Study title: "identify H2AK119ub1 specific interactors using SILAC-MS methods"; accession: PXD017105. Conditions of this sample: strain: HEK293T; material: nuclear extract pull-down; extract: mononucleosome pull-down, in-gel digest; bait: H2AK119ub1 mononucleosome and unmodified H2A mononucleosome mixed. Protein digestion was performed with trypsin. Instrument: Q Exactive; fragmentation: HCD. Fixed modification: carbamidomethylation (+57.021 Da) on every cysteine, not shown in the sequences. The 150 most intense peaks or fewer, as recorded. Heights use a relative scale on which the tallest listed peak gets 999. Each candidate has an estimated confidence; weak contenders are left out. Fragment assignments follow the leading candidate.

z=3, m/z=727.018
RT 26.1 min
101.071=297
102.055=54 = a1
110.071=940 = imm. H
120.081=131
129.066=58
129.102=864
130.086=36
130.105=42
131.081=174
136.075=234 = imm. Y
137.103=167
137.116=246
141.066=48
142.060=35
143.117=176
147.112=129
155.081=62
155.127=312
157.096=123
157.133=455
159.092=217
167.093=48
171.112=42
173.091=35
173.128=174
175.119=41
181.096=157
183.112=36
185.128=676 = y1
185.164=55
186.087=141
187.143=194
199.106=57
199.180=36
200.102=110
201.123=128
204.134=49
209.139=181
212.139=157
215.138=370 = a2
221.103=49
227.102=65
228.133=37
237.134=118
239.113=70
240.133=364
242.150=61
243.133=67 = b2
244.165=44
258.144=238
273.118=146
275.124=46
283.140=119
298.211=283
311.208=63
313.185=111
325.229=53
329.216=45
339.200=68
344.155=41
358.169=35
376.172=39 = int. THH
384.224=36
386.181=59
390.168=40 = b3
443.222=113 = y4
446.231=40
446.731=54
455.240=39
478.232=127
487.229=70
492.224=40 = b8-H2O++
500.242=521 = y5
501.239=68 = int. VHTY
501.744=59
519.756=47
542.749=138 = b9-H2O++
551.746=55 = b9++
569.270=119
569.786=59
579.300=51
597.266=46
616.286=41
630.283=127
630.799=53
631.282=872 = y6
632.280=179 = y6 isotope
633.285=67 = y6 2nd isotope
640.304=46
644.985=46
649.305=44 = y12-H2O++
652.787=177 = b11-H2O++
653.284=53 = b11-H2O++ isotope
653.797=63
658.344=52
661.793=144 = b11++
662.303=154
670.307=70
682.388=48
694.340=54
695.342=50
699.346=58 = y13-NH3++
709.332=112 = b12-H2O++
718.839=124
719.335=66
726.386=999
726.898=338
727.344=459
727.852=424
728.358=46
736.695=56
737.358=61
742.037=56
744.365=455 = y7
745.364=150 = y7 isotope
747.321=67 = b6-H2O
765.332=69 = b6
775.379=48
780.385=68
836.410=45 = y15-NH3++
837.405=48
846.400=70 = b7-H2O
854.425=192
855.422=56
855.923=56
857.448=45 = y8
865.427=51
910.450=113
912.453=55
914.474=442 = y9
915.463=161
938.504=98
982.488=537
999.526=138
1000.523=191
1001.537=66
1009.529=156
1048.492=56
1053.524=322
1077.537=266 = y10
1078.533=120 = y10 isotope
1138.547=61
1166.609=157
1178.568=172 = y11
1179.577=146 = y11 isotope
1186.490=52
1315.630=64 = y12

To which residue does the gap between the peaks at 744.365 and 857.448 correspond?
Observed difference: 113.083. Matching residue: leucine or isoleucine (L/I). Residue mass: 113.084.

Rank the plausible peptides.
ELM(ox)THHVHTYGLIMGGSNR(+10), probability 90%

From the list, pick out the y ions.
y1, y4, y5, y6, y7, y8, y9, y10, y11 and y12.

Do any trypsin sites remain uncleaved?
No, none.